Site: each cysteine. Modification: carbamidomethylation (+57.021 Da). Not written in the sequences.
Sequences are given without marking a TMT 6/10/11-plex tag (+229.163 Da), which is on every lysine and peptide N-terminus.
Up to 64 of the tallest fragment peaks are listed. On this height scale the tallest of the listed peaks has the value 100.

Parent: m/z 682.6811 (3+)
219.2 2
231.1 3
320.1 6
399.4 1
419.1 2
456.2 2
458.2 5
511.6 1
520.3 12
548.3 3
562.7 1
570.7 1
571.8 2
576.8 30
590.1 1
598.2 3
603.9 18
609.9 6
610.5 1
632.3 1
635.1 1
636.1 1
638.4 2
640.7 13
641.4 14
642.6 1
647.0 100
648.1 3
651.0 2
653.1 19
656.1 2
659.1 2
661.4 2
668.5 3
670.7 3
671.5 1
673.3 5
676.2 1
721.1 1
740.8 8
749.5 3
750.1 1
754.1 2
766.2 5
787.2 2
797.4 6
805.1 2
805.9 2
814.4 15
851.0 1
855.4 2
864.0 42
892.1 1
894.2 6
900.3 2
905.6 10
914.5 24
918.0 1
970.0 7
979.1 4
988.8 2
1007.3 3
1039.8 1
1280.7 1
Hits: {"EVPLENQLQSMEVTEA": "90%"}
Modifications: only the fixed ones
Chemical formula: C84[13C]4H145N20[15N]O32S
Share of listed intensity explained: 46%
Bonds covered: 11 of 15
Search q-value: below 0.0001
Protein: Serine--tRNA ligase, cytoplasmic (Sars1, P26638)
Protein's organism: Mus musculus
Precursor neutral mass: 2045.021 Da
Fragment assignments:
b13++	864.0
b8++	576.8
b14++	914.5
b12++	814.4
b9++	640.7
b7++	520.3
b14-H2O++	905.6
b11-H2O++	740.8
b15-H2O++	970.0
y3+	320.1
y8+	894.2
b5+	797.4
b2+	458.2
y7+	766.2
b15++	979.1
b4+	668.5
y5+	548.3
y9+	1007.3

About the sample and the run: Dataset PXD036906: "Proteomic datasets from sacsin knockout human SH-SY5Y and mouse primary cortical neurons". The sample was sourced from Mus musculus. Protease used: trypsin. Precursor fragmentation: CID. Low-resolution MS/MS; allow 0.5 m/z on fragment masses.